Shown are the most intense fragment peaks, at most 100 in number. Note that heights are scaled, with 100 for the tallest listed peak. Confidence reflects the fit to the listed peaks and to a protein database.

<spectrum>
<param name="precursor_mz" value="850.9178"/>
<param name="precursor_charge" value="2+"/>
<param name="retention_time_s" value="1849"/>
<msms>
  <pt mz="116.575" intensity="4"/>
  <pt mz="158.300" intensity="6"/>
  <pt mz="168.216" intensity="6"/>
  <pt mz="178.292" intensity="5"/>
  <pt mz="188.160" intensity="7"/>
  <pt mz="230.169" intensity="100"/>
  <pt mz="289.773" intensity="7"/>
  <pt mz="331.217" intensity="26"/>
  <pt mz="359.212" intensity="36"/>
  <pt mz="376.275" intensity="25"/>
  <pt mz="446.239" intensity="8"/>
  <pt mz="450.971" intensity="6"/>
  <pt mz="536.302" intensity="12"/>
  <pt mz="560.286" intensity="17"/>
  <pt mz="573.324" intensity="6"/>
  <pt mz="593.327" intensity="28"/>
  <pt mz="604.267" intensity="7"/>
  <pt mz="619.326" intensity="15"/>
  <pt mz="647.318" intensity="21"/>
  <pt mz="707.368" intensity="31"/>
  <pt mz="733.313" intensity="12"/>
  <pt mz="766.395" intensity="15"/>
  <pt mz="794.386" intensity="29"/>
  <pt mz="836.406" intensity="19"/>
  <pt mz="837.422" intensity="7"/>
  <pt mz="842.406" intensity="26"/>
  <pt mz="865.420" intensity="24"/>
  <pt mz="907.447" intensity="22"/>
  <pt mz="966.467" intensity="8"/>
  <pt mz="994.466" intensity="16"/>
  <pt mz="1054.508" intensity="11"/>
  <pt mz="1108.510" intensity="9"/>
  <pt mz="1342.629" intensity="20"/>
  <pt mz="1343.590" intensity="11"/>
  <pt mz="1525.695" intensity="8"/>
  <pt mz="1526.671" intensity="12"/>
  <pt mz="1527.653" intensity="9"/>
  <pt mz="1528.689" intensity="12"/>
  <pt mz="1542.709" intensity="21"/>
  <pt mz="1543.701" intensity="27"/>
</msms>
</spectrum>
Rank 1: (+229.16)-ESNSFAENGC(+57.02)K(+229.16)
Match probability: 0.99
Chemical formula: C65[13C]8H115N17[15N]2O25S
Monoisotopic mass: 1699.8241 Da
Share of listed intensity explained: 76%
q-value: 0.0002
Species: Mus musculus
Peak labels: whole tag at 230.169; b1 at 359.212; y4 at 707.368; b5 at 794.386; y3 at 593.327; a1 at 331.217; parent-17(2+) at 842.406; y1 at 376.275; b6 at 865.420; y6 at 907.447; b4 at 647.318; y10 at 1342.629; y5 at 836.406; b3 at 560.286; b7 at 994.466; a4 at 619.326; a5 at 766.395; y2 at 536.302; y7 at 1054.508; b8 at 1108.510; b2 at 446.239; a7 at 966.467; a6 at 837.422

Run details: Species listed for the study: Homo sapiens and Mus musculus. Experimental condition: method: TMT isobaric labelling, high pH reversed-phase fractionation, nanoLC-MS/MS DDA; fraction: fraction 7. Digestion was done with trypsin. The fragmentation method was HCD.